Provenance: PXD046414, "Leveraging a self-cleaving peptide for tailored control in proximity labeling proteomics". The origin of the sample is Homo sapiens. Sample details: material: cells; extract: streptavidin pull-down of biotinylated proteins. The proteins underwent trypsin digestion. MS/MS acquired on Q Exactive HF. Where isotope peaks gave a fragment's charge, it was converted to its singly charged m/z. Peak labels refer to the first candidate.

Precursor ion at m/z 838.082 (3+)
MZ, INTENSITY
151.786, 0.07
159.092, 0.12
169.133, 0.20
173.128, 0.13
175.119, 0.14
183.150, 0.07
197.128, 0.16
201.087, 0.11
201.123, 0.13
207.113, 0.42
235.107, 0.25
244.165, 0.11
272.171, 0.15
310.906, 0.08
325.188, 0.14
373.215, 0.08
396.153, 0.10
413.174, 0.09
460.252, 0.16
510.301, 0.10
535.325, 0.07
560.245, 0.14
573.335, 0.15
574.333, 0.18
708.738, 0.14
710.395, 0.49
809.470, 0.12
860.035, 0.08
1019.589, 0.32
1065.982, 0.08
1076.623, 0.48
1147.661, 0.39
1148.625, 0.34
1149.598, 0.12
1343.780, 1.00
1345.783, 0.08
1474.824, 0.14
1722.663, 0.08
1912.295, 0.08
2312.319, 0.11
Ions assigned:
  175.119 y1 +R
  272.171 y2 +P
  373.215 y3 +T
  460.252 y4 +S
  573.335 y5 +L
  710.395 y6 +H
  809.470 y7 +V
  1019.589 y9 +PL
  510.301 y9^2+
  1076.623 y10 +G
  1147.661 y11 +A
  574.333 y11^2+
  1343.780 y13 +PV
  1474.824 y14 +M
  235.107 b2 +YA
  207.113 a2
  169.133 int(PV-28)
  173.128 int(LS-28)
  197.128 int(PV)
  201.087 int(AE)
  201.123 int(LS)
  325.188 int(PVAG)
  535.325 int(PVAGPL)
  560.245 int(PSNNF)
Peptide matches:
  YAEDPSNNFMPVAGPLVHLSTPR, 0.99
Molecular formula: C112H170N30O34S; Calculated mass: 2511.2216 Da; Cleavages seen: 13 of 22; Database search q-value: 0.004; Organism: Homo sapiens; Peptide ends: one end was not made by the enzyme